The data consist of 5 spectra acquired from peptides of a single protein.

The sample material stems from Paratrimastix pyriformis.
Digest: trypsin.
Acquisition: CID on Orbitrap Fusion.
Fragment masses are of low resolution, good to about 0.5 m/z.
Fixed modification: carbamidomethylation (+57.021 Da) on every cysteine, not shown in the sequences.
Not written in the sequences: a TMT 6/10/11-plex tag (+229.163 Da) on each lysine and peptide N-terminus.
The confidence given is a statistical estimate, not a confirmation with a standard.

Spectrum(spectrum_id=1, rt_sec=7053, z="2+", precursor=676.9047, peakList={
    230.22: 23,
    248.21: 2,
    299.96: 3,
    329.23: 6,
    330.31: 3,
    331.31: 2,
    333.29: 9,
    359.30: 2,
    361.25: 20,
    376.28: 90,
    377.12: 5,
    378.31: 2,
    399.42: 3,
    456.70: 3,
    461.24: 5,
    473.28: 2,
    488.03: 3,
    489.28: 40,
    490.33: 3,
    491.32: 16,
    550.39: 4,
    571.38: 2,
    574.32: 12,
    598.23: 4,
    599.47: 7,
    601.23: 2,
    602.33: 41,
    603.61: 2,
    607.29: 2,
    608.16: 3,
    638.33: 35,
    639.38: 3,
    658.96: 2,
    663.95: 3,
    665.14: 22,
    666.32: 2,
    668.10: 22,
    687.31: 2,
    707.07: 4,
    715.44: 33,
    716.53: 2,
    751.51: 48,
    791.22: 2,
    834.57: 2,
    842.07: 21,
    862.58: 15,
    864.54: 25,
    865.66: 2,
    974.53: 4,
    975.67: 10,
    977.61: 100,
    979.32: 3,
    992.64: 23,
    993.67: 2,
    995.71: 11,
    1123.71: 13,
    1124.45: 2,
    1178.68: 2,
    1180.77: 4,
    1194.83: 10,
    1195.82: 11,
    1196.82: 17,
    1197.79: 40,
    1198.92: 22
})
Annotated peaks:
- y1, 376.28
- y2, 491.32
- y3, 638.33
- y4, 751.51
- y5, 864.54
- y6, 992.64
- b1, 361.25
- b2, 489.28
- b3, 602.33
- b4, 715.44
- b5, 862.58
- b6, 977.61
- y1-17, 359.30
- y2-18, 473.28
- y6-18, 974.53
- y6-17, 975.67
- a1, 333.29
- a2, 461.24
- a3, 574.32
- a5, 834.57
- p-18(2+), 668.10
- y1 iso1, 377.12
- b2 iso1, 490.33
- y3 iso1, 639.38
- b4 iso1, 716.53
- y5 iso1, 865.66
- y6 iso1, 993.67
Sequence: MQILFDK, secure, 99%

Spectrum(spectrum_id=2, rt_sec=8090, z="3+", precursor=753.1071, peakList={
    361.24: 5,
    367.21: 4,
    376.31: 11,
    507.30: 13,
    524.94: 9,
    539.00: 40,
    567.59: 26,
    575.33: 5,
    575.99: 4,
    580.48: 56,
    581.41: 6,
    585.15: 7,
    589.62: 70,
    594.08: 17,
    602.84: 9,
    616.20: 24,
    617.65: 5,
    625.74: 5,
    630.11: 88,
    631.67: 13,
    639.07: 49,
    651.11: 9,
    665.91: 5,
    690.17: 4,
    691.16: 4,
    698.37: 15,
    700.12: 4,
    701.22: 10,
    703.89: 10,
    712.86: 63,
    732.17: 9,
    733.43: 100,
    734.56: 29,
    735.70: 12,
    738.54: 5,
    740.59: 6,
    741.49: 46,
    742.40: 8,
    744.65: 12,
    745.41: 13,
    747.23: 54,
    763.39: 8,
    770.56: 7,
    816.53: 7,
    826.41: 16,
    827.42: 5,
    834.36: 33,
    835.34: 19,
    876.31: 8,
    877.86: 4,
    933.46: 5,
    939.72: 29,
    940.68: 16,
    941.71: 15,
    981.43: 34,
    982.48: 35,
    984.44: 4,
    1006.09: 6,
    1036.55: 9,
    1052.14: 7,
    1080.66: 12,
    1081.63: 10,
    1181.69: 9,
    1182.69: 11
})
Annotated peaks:
- y1, 376.31
- y2, 507.30
- y4, 733.43
- y4(2+), 367.21
- y5, 834.36
- y6, 981.43
- y7, 1080.66
- y8, 1181.69
- b3, 585.15
- b4, 698.37
- b5, 826.41
- b7(2+), 539.00
- b8(2+), 589.62
- b9(2+), 639.07
- b10(2+), 712.86
- b11(2+), 763.39
- b13(2+), 876.31
- b8-18(2+), 580.48
- p-18(3+), 747.23
- y4 iso1, 734.56
- b5 iso1, 827.42
- y5 iso1, 835.34
- y7 iso1, 1081.63
Sequence: ELLIQLHTVFTPEMK, secure, 99%

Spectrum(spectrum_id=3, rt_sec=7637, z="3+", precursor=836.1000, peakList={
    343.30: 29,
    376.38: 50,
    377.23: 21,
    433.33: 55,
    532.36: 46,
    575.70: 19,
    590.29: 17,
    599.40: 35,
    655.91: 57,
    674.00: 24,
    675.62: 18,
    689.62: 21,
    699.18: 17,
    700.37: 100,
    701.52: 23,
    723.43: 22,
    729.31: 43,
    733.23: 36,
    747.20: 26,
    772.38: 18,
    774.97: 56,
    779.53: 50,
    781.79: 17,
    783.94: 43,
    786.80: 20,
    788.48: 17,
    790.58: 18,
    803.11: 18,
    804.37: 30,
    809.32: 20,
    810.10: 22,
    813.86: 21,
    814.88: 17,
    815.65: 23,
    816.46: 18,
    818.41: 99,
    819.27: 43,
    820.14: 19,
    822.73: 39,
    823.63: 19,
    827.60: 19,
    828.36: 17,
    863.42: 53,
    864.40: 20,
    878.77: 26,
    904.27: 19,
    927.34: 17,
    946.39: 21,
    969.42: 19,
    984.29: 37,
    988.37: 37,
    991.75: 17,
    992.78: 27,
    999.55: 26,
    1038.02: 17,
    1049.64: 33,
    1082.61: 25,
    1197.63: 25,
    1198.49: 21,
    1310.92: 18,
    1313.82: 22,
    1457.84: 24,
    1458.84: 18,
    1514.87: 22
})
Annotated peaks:
- y1, 376.38
- y2, 433.33
- y3, 532.36
- y6, 863.42
- y7, 1049.64
- y14(2+), 904.27
- b5, 700.37
- b9, 1082.61
- b10, 1197.63
- b12, 1457.84
- b12(2+), 729.31
- b13(2+), 822.73
- b16(2+), 988.37
- y5-18, 788.48
- b6-18, 779.53
- b10-18(2+), 590.29
- b4 or b10(2+), 599.40
- b5 iso1, 701.52
- y6 iso1, 864.40
- b10 iso1, 1198.49
- b12 iso1, 1458.84
Sequence: ANALTPADVDLM(+15.99)WGNCVGK, secure, 99%

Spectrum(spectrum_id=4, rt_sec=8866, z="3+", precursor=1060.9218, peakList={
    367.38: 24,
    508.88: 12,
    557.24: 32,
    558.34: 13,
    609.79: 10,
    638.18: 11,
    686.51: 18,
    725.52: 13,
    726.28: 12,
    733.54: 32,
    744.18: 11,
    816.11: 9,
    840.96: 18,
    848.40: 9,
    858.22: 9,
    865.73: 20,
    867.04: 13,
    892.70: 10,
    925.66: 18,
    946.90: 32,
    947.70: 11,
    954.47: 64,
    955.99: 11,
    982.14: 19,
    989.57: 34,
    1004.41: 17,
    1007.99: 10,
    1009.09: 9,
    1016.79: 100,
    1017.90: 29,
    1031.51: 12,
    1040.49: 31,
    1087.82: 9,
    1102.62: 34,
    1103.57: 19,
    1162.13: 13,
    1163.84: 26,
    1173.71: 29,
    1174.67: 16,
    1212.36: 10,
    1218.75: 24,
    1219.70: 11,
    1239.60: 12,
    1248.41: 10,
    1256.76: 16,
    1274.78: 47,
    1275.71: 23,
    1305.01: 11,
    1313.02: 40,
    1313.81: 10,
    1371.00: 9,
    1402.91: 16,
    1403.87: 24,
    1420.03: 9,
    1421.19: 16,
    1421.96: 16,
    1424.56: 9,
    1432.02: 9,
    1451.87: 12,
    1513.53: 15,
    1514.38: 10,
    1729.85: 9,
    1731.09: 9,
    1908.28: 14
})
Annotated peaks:
- y2, 733.54
- y2(2+), 367.38
- y3, 848.40
- y5, 1016.79
- y5(2+), 508.88
- y6, 1163.84
- y10(2+), 840.96
- y12(2+), 954.47
- y14(2+), 1040.49
- y16(2+), 1162.13
- y18(2+), 1248.41
- y19(2+), 1313.02
- y21(2+), 1420.03
- y21(3+), 946.90
- b3, 557.24
- b7, 989.57
- b8, 1102.62
- b9, 1173.71
- b10, 1274.78
- y8-18, 1402.91
- y15-18(2+), 1087.82
- b10-18, 1256.76
- b4 or b11(2+), 686.51
- b3 iso1, 558.34
- y5 iso1, 1017.90
- b8 iso1, 1103.57
- b9 iso1, 1174.67
- b10 iso1, 1275.71
Sequence: IVDEATMIATPEFLEQFPADKK, secure, 99%

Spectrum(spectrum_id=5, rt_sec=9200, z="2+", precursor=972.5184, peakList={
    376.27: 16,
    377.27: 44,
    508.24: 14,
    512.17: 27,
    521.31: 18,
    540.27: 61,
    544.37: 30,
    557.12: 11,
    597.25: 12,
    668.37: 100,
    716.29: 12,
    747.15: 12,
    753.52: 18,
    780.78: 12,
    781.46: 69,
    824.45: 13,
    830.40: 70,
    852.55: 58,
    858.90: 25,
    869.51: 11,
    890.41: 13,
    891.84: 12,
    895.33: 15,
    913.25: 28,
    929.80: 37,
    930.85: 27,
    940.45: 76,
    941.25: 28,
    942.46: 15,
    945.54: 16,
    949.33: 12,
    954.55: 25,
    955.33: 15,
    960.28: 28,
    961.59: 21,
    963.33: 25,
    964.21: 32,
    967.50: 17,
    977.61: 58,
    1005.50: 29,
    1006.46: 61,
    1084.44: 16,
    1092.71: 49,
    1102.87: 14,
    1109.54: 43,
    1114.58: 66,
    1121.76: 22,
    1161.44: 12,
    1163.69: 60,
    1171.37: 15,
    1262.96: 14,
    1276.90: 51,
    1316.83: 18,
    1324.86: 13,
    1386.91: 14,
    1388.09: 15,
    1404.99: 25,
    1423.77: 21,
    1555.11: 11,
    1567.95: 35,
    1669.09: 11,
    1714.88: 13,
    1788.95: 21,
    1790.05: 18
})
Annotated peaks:
- y4, 521.31
- y7, 830.40
- y8, 977.61
- y9, 1092.71
- y10, 1163.69
- y11, 1276.90
- y12, 1404.99
- y13, 1567.95
- b1, 377.27
- b2, 540.27
- b3, 668.37
- b4, 781.46
- b5, 852.55
- b6, 967.50
- b7, 1114.58
- b9, 1324.86
- b10, 1423.77
- b11, 1555.11
- b12, 1669.09
- a2, 512.17
- a4, 753.52
- a5, 824.45
Sequence: FYQLADFPLVMNTR, secure, 99%

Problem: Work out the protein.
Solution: Ubiquitin hydrolase (PAPYR_2143, A0ABQ8UTZ8).

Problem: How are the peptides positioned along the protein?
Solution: IVDEATMIATPEFLEQFPADKK (31-52), MQILFDK (180-186), ANALTPADVDLMWGNCVGK (372-390), ELLIQLHTVFTPEMK (783-797), FYQLADFPLVMNTR (880-893).

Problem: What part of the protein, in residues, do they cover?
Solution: Residue count: 77 covered of 1074 total (7%).